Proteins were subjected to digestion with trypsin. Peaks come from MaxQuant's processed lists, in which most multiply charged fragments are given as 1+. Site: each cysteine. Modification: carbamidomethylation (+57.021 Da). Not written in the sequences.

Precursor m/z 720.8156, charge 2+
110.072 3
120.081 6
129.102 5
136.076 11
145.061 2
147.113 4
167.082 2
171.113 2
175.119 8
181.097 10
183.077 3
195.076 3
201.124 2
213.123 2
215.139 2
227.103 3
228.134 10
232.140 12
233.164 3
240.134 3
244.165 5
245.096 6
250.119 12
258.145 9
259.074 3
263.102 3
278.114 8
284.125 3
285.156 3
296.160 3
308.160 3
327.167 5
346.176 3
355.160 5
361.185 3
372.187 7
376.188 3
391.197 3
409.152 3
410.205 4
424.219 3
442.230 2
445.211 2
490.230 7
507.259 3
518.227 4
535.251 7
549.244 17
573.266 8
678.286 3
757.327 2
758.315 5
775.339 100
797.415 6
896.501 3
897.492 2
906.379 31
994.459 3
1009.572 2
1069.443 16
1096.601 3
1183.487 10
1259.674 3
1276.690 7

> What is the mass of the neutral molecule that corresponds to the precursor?
With 1.00728 as the proton mass, (m/z − 1.00728) × 2 = 1439.617 Da.

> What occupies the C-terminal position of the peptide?
Residue: arginine (R).

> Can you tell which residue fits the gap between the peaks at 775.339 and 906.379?
A residue mass of 131.040, that of methionine (M), matches the observed gap of 131.040.

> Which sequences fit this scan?
SGLNYMPEGMEGR (0.99)

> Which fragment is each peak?
175.119: y1; 232.140: y2; 361.185: y3; 549.244: y5; 678.286: y6; 775.339: y7; 906.379: y8; 1069.443: y9; 1183.487: y10; 145.061: b2; 258.145: b3; 372.187: b4; 535.251: b5; 757.327: y7-H2O; 758.315: y7-NH3; 240.134: b3-H2O; 355.160: b4-NH3; 518.227: b5-NH3; 507.259: a5; 171.113: int. GL; 227.103: int. PE; 228.134: int. LN; 250.119: int. NY-CO; 278.114: int. NY; 284.125: int. PEG; 285.156: int. GLN; 391.197: int. LNY; 409.152: int. NYM; 136.076: Imm-Y

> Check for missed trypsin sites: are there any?
None present.

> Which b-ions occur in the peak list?
b2, b3, b4 and b5.

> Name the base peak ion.
m/z 775.339 is due to y7, that is, the last 7 residues (PEGMEGR), charge 1+.